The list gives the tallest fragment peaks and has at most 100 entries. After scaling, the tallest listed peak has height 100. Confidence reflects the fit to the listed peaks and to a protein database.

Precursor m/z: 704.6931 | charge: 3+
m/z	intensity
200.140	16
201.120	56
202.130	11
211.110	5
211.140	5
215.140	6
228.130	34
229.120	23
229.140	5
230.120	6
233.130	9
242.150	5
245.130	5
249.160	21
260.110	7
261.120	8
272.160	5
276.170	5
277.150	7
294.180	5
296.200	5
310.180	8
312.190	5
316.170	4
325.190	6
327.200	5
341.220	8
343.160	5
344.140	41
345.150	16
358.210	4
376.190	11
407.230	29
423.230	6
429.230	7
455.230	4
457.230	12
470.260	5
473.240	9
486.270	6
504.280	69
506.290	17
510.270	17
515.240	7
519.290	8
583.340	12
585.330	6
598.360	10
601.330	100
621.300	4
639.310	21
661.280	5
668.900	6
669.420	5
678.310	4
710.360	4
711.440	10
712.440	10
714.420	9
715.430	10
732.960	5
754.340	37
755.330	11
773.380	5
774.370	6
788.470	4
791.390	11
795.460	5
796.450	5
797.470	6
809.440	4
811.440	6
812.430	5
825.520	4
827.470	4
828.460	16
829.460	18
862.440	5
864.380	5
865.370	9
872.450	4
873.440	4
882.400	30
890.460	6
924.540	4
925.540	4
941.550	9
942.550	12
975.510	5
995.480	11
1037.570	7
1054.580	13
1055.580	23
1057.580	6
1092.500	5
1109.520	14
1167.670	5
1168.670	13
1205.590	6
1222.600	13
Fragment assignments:
y(2)+ +TR: 276.170
y(3)+ +F: 423.230
y(4)+ +S: 510.270
y(5)+ +E: 639.310
y(6)+ +D: 754.340
y(7)+ +Q: 882.400
y(8)+ +L: 995.480
y(9)+ +N: 1109.520
y(10)+ +L: 1222.600
b(2)+ +YL: 277.150
b(6)+: 678.310
b(7)+ +L: 791.390
b(8)+ +V: 890.460
y(5)-H2O+: 621.300
y(7)-H2O+: 864.380
y(7)-NH3+: 865.370
y(9)-NH3+: 1092.500
y(10)-NH3+: 1205.590
b(6)-NH3+: 661.280
b(7)-H2O+: 773.380
b(7)-NH3+: 774.370
b(8)-H2O+: 872.450
b(8)-NH3+: 873.440
a(2)+: 249.160
internal NLV: 327.200
internal LNL: 341.220
internal DNL: 343.160
Putative peptide: YLTADNLVLNLQDESFTR
Posterior probability: 99%
Molecular formula: C93H146N24O32; Theoretical neutral mass: 2111.0535 Da; Error: +1.9 ppm; Bonds covered: 12 of 17; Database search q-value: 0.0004; Protein match: Prohibitin-2 (Phb2, Q5XIH7); Protein positions: 272-289; Species: Rattus norvegicus; Precursor neutral mass: 2111.057 Da; Termini: one end was not made by the enzyme

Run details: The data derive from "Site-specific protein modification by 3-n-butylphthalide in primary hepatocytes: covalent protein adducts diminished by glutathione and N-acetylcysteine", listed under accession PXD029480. Taxon: Rattus norvegicus. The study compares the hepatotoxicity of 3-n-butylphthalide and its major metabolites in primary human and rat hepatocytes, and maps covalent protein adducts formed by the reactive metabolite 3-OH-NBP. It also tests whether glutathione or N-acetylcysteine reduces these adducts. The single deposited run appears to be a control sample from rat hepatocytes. Peptides were generated by digestion with trypsin. Measured on Q Exactive HF-X.